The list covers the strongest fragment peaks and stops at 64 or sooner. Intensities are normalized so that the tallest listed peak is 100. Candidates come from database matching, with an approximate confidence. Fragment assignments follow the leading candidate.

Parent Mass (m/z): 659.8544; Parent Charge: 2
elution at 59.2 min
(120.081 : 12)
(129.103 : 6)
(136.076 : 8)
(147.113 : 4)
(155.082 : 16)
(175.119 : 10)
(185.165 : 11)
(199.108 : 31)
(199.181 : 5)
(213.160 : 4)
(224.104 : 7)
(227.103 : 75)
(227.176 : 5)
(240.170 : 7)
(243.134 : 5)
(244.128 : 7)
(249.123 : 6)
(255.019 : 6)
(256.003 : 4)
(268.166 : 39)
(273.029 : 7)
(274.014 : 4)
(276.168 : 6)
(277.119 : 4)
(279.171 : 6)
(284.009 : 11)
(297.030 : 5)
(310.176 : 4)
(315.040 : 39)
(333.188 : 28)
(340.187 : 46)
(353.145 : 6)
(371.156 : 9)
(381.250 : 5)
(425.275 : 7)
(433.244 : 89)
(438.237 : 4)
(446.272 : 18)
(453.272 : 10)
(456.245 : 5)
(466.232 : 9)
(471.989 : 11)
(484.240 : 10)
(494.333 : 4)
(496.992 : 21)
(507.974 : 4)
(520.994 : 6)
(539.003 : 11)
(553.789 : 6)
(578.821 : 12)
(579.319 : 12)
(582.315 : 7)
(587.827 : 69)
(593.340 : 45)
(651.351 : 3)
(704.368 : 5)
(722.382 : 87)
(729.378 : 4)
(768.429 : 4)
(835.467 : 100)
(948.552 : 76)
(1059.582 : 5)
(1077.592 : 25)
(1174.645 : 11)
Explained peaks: 835.467 (y7), 722.382 (y6), 948.552 (y8), 227.103 (int(PE)), 587.827 (y10^2+), 340.187 (int(PEL)), 593.340 (y5), 199.108 (int(PE-CO)), 333.188 (y3), 1077.592 (y9), 446.272 (y4), 579.319 (b6-H2O), 120.081 (imm(F)), 578.821 (y10-H2O^2+), 1174.645 (y10), 484.240 (b5), 175.119 (y1), 453.272 (int(PELL)), 371.156 (b4), 466.232 (b5-H2O), 224.104 (b3-H2O), 582.315 (int(PELLE)), 276.168 (y2), 249.123 (int(EF-CO)), 353.145 (b4-H2O), 704.368 (y6-H2O), 243.134 (int(EL)), 456.245 (a5), 199.181 (int(LL-CO)), 227.176 (int(LL)), 1059.582 (y9-H2O), 729.378 (int(PELLEF)), 277.119 (int(EF))
ID: GSPELLEFLGTR
Reliability: 99%
Other contenders: -
PTMs: none
Molecular formula: C59H95N15O19
Calculated monoisotopic mass: 1317.6929 Da
Intensity explained: 68%
Bonds covered: 10 of 11
Taxon: Homo sapiens
Measured neutral mass: 1317.694 Da

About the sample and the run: organism=Homo sapiens. Fragmentation = HCD.